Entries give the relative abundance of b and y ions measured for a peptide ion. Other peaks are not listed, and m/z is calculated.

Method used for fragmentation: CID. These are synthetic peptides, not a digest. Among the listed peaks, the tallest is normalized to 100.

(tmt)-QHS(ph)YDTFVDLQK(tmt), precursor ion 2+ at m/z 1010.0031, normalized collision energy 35
productMz=358.23 rel_int=15 id=b1,
productMz=376.28 rel_int=57 id=y1,
productMz=489.79 rel_int=11 id=y6++,
productMz=495.29 rel_int=18 id=b2,
productMz=504.33 rel_int=11 id=y2,
productMz=521.22 rel_int=2 id=b6++,
productMz=540.32 rel_int=3 id=y7++,
productMz=594.75 rel_int=4 id=b7++,
productMz=617.42 rel_int=100 id=y3,
productMz=644.28 rel_int=5 id=b8++,
productMz=679.36 rel_int=2 id=y9++,
productMz=701.80 rel_int=4 id=b9++,
productMz=732.45 rel_int=28 id=y4,
productMz=758.34 rel_int=3 id=b10++,
productMz=762.86 rel_int=4 id=y10++,
productMz=822.37 rel_int=64 id=b11++,
productMz=825.35 rel_int=3 id=b4,
productMz=831.51 rel_int=24 id=y5,
productMz=940.38 rel_int=40 id=b5,
productMz=978.58 rel_int=55 id=y6,
productMz=1041.42 rel_int=2 id=b6,
productMz=1079.63 rel_int=67 id=y7,
productMz=1188.49 rel_int=4 id=b7,
productMz=1194.66 rel_int=16 id=y8,
productMz=1287.56 rel_int=8 id=b8,
productMz=1357.72 rel_int=34 id=y9,
productMz=1402.59 rel_int=33 id=b9,
productMz=1515.67 rel_int=3 id=b10,
productMz=1524.72 rel_int=6 id=y10,
productMz=1643.73 rel_int=13 id=b11,
productMz=1661.78 rel_int=4 id=y11

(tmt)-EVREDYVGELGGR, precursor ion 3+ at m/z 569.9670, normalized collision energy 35
productMz=289.16 rel_int=2 id=y3,
productMz=307.69 rel_int=5 id=b3++,
productMz=359.21 rel_int=10 id=b1,
productMz=372.22 rel_int=3 id=b4++,
productMz=402.25 rel_int=18 id=y4,
productMz=429.73 rel_int=100 id=b5++,
productMz=458.28 rel_int=3 id=b2,
productMz=511.26 rel_int=5 id=b6++,
productMz=531.29 rel_int=2 id=y5,
productMz=547.76 rel_int=2 id=y10++,
productMz=588.31 rel_int=16 id=y6,
productMz=589.31 rel_int=10 id=b8++,
productMz=653.83 rel_int=21 id=b9++,
productMz=675.34 rel_int=28 id=y12++,
productMz=687.38 rel_int=6 id=y7,
productMz=710.37 rel_int=7 id=b10++,
productMz=738.88 rel_int=8 id=b11++,
productMz=767.39 rel_int=8 id=b12++,
productMz=850.44 rel_int=41 id=y8,
productMz=965.47 rel_int=2 id=y9

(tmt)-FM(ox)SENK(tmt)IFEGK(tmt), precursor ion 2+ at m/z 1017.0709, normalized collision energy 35
productMz=376.28 rel_int=26 id=y1,
productMz=377.24 rel_int=9 id=b1,
productMz=433.30 rel_int=100 id=y2,
productMz=524.27 rel_int=4 id=b2,
productMz=562.34 rel_int=24 id=y3,
productMz=590.38 rel_int=13 id=y6++,
productMz=611.31 rel_int=1 id=b3,
productMz=647.40 rel_int=44 id=y7++,
productMz=662.87 rel_int=11 id=b7++,
productMz=709.41 rel_int=85 id=y4,
productMz=711.92 rel_int=12 id=y8++,
productMz=736.40 rel_int=13 id=b8++,
productMz=740.35 rel_int=12 id=b4,
productMz=755.44 rel_int=43 id=y9++,
productMz=800.93 rel_int=24 id=b9++,
productMz=822.49 rel_int=45 id=y5,
productMz=828.96 rel_int=20 id=y10++,
productMz=829.44 rel_int=31 id=b10++,
productMz=854.39 rel_int=7 id=b5,
productMz=1179.75 rel_int=19 id=y6,
productMz=1211.65 rel_int=13 id=b6,
productMz=1293.79 rel_int=39 id=y7,
productMz=1324.73 rel_int=25 id=b7,
productMz=1422.84 rel_int=10 id=y8,
productMz=1471.80 rel_int=10 id=b8,
productMz=1509.87 rel_int=17 id=y9,
productMz=1600.84 rel_int=37 id=b9,
productMz=1656.90 rel_int=7 id=y10,
productMz=1657.87 rel_int=4 id=b10

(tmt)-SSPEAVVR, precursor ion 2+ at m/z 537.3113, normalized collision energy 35
productMz=175.12 rel_int=28 id=y1,
productMz=274.19 rel_int=4 id=y2,
productMz=287.17 rel_int=5 id=y5++,
productMz=317.20 rel_int=20 id=b1,
productMz=335.70 rel_int=6 id=y6++,
productMz=373.26 rel_int=5 id=y3,
productMz=379.21 rel_int=4 id=y7++,
productMz=404.23 rel_int=100 id=b2,
productMz=444.29 rel_int=62 id=y4,
productMz=501.29 rel_int=31 id=b3,
productMz=573.34 rel_int=6 id=y5,
productMz=630.33 rel_int=78 id=b4,
productMz=670.39 rel_int=28 id=y6,
productMz=701.37 rel_int=42 id=b5,
productMz=757.42 rel_int=26 id=y7,
productMz=800.44 rel_int=73 id=b6,
productMz=899.50 rel_int=56 id=b7

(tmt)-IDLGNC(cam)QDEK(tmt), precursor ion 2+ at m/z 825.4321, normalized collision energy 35
productMz=343.25 rel_int=15 id=b1,
productMz=376.28 rel_int=24 id=y1,
productMz=458.28 rel_int=89 id=b2,
productMz=505.32 rel_int=96 id=y2,
productMz=571.37 rel_int=18 id=b3,
productMz=620.35 rel_int=12 id=y3,
productMz=628.39 rel_int=10 id=b4,
productMz=742.43 rel_int=14 id=b5,
productMz=748.40 rel_int=13 id=y4,
productMz=902.46 rel_int=6 id=b6,
productMz=908.43 rel_int=12 id=y5,
productMz=1022.48 rel_int=10 id=y6,
productMz=1030.52 rel_int=8 id=b7,
productMz=1079.50 rel_int=37 id=y7,
productMz=1145.55 rel_int=100 id=b8,
productMz=1192.58 rel_int=67 id=y8,
productMz=1274.59 rel_int=21 id=b9,
productMz=1307.61 rel_int=33 id=y9

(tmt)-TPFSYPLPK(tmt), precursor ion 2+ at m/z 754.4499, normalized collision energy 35
productMz=331.22 rel_int=36 id=b1,
productMz=376.28 rel_int=18 id=y1,
productMz=423.77 rel_int=1 id=y5++,
productMz=428.27 rel_int=3 id=b2,
productMz=467.28 rel_int=3 id=y6++,
productMz=473.33 rel_int=81 id=y2,
productMz=540.82 rel_int=1 id=y7++,
productMz=575.34 rel_int=8 id=b3,
productMz=586.41 rel_int=6 id=y3,
productMz=589.34 rel_int=10 id=y8++,
productMz=662.37 rel_int=24 id=b4,
productMz=683.47 rel_int=100 id=y4,
productMz=825.43 rel_int=44 id=b5,
productMz=846.53 rel_int=19 id=y5,
productMz=922.49 rel_int=5 id=b6,
productMz=933.56 rel_int=14 id=y6,
productMz=1035.57 rel_int=31 id=b7,
productMz=1080.63 rel_int=6 id=y7,
productMz=1132.62 rel_int=4 id=b8,
productMz=1177.68 rel_int=82 id=y8

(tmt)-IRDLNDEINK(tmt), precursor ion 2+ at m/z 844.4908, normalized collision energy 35
productMz=376.28 rel_int=22 id=y1,
productMz=537.80 rel_int=22 id=y7++,
productMz=603.40 rel_int=22 id=y3,
productMz=614.38 rel_int=22 id=b3,
productMz=732.45 rel_int=78 id=y4,
productMz=956.54 rel_int=100 id=b6,
productMz=1074.60 rel_int=22 id=y7,
productMz=1085.58 rel_int=11 id=b7,
productMz=1189.63 rel_int=11 id=y8,
productMz=1312.71 rel_int=11 id=b9